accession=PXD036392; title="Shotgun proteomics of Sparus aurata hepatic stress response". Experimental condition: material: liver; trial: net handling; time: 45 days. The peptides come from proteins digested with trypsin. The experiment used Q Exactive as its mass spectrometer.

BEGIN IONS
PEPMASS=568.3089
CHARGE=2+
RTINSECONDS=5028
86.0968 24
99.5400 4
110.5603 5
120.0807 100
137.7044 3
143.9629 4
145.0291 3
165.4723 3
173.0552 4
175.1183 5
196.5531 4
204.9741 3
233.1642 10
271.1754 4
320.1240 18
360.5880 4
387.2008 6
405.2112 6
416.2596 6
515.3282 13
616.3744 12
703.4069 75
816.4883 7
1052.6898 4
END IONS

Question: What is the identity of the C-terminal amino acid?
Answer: Residue: arginine (R).

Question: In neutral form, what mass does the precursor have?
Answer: The expression (m/z − 1.00728) × 2 evaluates to 1134.603 Da.

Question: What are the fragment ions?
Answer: y1 +R at 175.1183 | y3 +QL at 416.2596 | y4 +V at 515.3282 | y5 +T at 616.3744 | y6 +S at 703.4069 | y7 +I at 816.4883 | b2 +GD at 173.0552 | b3 +F at 320.1240 | y2-NH3 at 271.1754 | imm L/I at 86.0968 | imm F at 120.0807

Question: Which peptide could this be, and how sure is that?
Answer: GDFISTVQLR
Match probability: 0.99